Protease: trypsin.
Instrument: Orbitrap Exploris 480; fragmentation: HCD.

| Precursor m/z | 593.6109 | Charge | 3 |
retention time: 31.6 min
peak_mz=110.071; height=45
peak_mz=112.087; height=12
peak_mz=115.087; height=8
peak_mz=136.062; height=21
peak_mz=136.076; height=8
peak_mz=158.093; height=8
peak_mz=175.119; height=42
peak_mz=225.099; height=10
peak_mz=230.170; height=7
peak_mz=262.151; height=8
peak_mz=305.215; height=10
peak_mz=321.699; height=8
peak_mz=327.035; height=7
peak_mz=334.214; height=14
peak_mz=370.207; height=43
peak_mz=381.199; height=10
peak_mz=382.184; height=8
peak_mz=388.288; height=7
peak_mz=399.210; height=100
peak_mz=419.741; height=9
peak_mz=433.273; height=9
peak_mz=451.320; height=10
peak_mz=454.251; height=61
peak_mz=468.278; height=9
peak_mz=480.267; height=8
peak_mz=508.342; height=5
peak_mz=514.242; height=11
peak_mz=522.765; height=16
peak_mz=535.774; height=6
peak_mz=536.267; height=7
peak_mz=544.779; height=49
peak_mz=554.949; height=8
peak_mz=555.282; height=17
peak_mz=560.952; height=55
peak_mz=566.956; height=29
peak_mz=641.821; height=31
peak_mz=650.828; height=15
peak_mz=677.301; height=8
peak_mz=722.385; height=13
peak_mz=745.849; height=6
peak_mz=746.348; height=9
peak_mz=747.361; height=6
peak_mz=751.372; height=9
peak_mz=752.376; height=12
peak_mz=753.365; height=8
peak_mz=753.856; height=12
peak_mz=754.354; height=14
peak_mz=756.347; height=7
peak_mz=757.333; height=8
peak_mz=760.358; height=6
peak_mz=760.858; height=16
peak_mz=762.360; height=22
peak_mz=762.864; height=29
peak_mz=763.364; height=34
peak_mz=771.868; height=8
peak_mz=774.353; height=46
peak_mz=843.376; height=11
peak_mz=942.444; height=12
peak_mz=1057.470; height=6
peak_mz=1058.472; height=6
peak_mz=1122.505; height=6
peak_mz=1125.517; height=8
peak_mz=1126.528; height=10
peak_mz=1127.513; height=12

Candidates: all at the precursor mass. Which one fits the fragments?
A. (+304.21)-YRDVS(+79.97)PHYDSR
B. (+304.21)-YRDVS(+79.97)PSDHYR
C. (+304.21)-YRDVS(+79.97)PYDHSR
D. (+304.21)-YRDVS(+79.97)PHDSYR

Best fit: C

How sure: 0.99
Peak labels: 110.071: imm H | 112.087: imm R-NH3 | 136.076: imm Y | 158.093: y1-NH3 | 175.119: y1 | 225.099: int(HS) | 262.151: y2 | 305.215: cleaved tag | 370.207: b3²⁺ | 381.199: y3-H2O | 382.184: y3-NH3 | 399.210: y3 | 419.741: b4²⁺ | 454.251: b5-H3PO4²⁺ | 468.278: b1 | 514.242: y4 | 560.952: precursor-H3PO4³⁺ | 641.821: b8-H3PO4²⁺ | 677.301: y5 | 722.385: b3-NH3 | 756.347: y6-H2O | 757.333: y6-NH3 | 774.353: y6 | 843.376: y7-H3PO4 | 942.444: y8-H3PO4 | 1057.470: y9-H3PO4 | 1058.472: y9-H3PO4 M+1